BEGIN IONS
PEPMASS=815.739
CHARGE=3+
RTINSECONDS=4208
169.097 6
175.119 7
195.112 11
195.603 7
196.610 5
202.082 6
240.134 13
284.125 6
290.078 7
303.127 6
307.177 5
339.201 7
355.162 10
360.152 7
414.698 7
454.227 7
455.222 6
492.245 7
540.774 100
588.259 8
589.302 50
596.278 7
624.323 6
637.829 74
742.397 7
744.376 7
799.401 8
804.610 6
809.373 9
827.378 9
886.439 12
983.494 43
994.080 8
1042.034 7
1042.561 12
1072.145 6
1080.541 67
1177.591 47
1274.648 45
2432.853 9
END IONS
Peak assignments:
169.097 int PA
175.119 y1
195.112 int PP
202.082 b2
240.134 int PAA
284.125 int DPA
303.127 b3
339.201 int PAAV
355.162 int DPAA
360.152 b4
455.222 b5-18
492.245 y11^2
540.774 y12^2
588.259 b6
589.302 y13^2
637.829 y14^2
742.397 y8
799.401 y9
809.373 b9-18
827.378 b9
886.439 y10
983.494 y11
1080.541 y12
1177.591 y13
1274.648 y14
Best hit: SNTGIDPAAVSSAPPPPSGPAVGGGER, secure
Modified residues: none
Chemical formula: C103H165N31O38
Matched intensity: 84%
Bond coverage: 13 of 26
Taxon: Cupriavidus metallidurans
Order not fixed by the main ion series: S1-N2, I5-D6, P7-A9, V10-A13, P20-E26

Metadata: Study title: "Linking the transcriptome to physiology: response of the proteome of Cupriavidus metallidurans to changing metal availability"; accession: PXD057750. Source organism: Cupriavidus metallidurans CH34. Conditions of this sample: medium: Tris-buffered mineral salt medium with sodium gluconate. The digesting enzyme was trypsin. The measurements used Orbitrap Exploris 480 as the mass spectrometer and HCD for fragmentation.